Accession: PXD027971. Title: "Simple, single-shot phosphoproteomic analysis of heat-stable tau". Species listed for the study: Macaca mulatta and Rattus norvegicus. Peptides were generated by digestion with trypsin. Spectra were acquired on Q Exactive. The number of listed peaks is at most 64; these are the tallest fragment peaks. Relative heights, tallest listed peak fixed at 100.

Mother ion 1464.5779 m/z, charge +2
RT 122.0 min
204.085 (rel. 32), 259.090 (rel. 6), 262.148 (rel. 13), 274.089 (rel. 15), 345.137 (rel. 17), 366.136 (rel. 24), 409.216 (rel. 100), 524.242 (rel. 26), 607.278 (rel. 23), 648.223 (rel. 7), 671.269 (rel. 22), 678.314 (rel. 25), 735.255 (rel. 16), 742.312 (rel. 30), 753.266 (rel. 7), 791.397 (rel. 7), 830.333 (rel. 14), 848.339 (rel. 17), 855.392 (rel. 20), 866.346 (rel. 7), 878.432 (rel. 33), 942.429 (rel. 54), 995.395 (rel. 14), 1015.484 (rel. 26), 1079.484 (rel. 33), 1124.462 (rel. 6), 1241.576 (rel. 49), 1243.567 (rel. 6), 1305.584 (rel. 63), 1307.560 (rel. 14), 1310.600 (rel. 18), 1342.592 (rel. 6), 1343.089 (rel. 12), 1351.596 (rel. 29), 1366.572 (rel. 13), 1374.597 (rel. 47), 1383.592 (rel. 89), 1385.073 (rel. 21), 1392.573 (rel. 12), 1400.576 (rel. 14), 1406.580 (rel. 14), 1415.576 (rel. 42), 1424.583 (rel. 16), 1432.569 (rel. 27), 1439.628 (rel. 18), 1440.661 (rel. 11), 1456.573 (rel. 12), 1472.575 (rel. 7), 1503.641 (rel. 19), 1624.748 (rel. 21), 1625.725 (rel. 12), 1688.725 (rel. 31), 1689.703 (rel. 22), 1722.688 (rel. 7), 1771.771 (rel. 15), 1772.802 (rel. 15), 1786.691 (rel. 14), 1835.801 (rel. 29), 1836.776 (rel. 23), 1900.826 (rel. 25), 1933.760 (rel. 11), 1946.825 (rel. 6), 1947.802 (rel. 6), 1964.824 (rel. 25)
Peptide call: SEQSSM(+15.99)SIEFGQES(+79.97)PEHSLAM(+15.99)DFSR 0.90
Formula: C117H179N32O50PS2
Calculated mass: 2927.1627 Da
Measured neutral mass: 2927.141 Da
Order not shown by the fragments: S1-Q3, S4-S7, G11-E13, P15-E16, S24-R25
Marked peaks: y2 262.148 | y3 409.216 | y4 524.242 | y5 671.269 | y6 742.312 | y7 855.392 | y8 942.429 | y9 1079.484 | y11 1305.584 | y12 1472.575 | y15 1786.691 | y16 1933.760 | b3 345.137 | b7 753.266 | b8 866.346 | b9 995.395 | b13 1456.573 | y5-CH4SO 607.278 | y6-CH4SO 678.314 | y7-CH4SO 791.397 | y8-CH4SO 878.432 | y9-CH4SO 1015.484 | y11-CH4SO 1241.576 | y12-H3PO4 1374.597 | y13-H3PO4 1503.641 | y15-H3PO4 1688.725 | y15-CH4SO 1722.688 | y16-H3PO4 1835.801 | y17-H3PO4 1964.824 | y23-H3PO4²⁺ 1307.560 | b6-H2O 648.223 | b7-H2O 735.255 | b8-H2O 848.339 | b13-CH4SO 1392.573 | p-H3PO4²⁺ 1415.576 | p-CH4SO²⁺ 1432.569